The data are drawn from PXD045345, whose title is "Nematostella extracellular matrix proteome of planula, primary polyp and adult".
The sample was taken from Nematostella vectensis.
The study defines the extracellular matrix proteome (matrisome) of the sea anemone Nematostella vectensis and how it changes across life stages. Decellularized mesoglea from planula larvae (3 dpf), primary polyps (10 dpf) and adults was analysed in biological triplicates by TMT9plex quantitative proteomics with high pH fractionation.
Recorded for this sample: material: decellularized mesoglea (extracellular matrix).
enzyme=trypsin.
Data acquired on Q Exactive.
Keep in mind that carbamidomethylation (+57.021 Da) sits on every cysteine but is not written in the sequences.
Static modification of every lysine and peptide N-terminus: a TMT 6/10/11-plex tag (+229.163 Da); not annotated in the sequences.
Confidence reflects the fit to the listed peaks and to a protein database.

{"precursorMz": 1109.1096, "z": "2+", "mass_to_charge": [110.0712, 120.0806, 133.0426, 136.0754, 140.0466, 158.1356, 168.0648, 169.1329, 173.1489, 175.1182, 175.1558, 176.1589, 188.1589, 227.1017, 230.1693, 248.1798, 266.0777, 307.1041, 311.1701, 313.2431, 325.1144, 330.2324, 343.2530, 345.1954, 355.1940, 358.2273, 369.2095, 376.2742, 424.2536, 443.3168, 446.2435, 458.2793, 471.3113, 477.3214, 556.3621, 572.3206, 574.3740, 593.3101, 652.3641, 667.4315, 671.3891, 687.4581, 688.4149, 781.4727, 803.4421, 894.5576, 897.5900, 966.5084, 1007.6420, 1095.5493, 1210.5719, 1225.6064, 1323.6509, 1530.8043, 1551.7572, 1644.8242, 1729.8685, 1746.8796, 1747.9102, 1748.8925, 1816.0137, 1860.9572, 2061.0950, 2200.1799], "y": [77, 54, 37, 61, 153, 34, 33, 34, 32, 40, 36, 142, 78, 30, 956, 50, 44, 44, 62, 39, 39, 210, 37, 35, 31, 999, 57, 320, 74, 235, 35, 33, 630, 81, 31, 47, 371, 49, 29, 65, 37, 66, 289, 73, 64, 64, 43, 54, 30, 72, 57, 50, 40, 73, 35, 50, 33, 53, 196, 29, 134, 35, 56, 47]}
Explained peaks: 136.0754 -> imm Y | 230.1693 -> tag ion | 311.1701 -> PVN internal | 330.2324 -> a1 | 358.2273 -> b1 | 376.2742 -> y1 | 424.2536 -> IPVN internal | 443.3168 -> a2 | 471.3113 -> b2 | 477.3214 -> y2 | 556.3621 -> y3-H2O | 574.3740 -> y3 | 652.3641 -> PVNLLD internal | 667.4315 -> b4 | 671.3891 -> y4-NH3 | 688.4149 -> y4 | 781.4727 -> b5 | 803.4421 -> y5 | 894.5576 -> b6 | 966.5084 -> y6 | 1007.6420 -> b7 | 1095.5493 -> y7 | 1210.5719 -> y8 | 1323.6509 -> y9 | 1729.8685 -> y13-NH3
Suggested sequence: QIPVNLLDEYDNPTK
Probability: 99%
PTMs: only the fixed ones; Chemical formula: C94[13C]8H163N21[15N]2O31; Calculated mass: 2216.2094 Da; Precursor error: -2.2 ppm; Intensity explained: 69%; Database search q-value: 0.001; Species: Nematostella vectensis; Order not shown by the fragments: P3-V4